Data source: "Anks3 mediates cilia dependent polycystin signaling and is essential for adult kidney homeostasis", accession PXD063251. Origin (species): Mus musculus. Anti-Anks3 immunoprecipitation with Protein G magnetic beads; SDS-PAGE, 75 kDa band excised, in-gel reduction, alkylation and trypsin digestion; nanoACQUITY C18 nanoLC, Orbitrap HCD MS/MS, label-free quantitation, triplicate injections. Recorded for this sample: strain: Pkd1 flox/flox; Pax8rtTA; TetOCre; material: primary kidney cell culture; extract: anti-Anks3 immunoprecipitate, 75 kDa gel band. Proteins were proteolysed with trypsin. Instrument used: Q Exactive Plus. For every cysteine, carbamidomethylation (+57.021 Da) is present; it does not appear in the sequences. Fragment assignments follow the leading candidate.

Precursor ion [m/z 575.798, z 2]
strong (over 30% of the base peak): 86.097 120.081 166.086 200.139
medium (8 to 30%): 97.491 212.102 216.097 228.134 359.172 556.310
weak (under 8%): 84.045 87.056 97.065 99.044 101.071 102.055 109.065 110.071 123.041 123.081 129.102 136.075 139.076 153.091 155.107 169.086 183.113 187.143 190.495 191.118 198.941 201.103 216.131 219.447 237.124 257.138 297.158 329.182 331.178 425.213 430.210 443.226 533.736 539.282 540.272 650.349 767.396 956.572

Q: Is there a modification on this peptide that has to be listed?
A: No, nothing to report.

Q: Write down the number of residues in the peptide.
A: Number of residues: 10.

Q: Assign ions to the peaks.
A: immonium F 120.081, y1 166.086, a2 200.139, immonium L/I 86.097, internal-PN 212.102, b2 228.134, b5 556.310, internal-PNF 359.172, internal-SQ 216.097, internal-PNFA 430.210, b4 443.226, b7 767.396, y2 237.124, internal-LSQ 329.182, b4-H2O 425.213, immonium Q-NH3 84.045, b5-NH3 539.282, immonium Q 101.071, b3-H2O 297.158, a1 87.056

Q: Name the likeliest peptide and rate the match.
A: NLSQLPNFAF [secure]

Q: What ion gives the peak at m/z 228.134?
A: You are looking at b2 at m/z 228.134, which corresponds to the first 2 residues (NL), charge 1+.

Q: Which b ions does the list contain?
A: b2, b4, b5 and b7.

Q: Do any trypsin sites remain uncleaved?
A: Missed sites: 0.